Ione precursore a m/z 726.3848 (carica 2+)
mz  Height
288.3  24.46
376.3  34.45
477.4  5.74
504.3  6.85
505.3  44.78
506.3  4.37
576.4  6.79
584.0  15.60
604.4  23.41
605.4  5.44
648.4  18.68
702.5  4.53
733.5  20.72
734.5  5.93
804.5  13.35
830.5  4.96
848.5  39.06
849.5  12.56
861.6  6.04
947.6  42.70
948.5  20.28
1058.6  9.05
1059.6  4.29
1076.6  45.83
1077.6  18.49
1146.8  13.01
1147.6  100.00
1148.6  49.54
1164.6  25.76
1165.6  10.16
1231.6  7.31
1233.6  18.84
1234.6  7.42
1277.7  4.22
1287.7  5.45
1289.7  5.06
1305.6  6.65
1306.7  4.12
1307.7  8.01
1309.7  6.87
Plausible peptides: {"[iTRAQ8plex]-AEVEAGSSELR": "secure"}
Modifications: an iTRAQ 8-plex tag on the N-terminus
Formula: C53[13C]7H102N17[15N]O23
Calculated monoisotopic mass: 1450.7570 Da
Precursor mass error: -1.4 ppm
Backbone bonds with an ion: 9 of 10
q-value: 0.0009
Measured neutral mass: 1450.755 Da
Order not shown by the fragments: S8-E9
Labelled peaks:
288.3 y2
376.3 b1
477.4 a2
504.3 y4
505.3 b2
506.3 b2 iso1
576.4 a3
604.4 b3
605.4 b3 iso1
648.4 y6
702.5 y7-17
733.5 b4
734.5 b4 iso1
804.5 b5
830.5 y8-18
848.5 y8
849.5 y8 iso1
861.6 b6
947.6 y9
1058.6 y10-18
1076.6 y10
1077.6 y10 iso1
1164.6 b9
1165.6 b9 iso1
1277.7 b10

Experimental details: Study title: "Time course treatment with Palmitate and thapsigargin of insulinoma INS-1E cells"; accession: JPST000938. Biological source: Rattus rattus. Experimental condition: material: INS-1E insulinoma cells; strain: INS-1E. Proteins were cut into peptides with trypsin. Instrument and fragmentation method: LTQ Orbitrap Velos, CID. Fragments were measured at unit resolution, so match them within 0.5 m/z.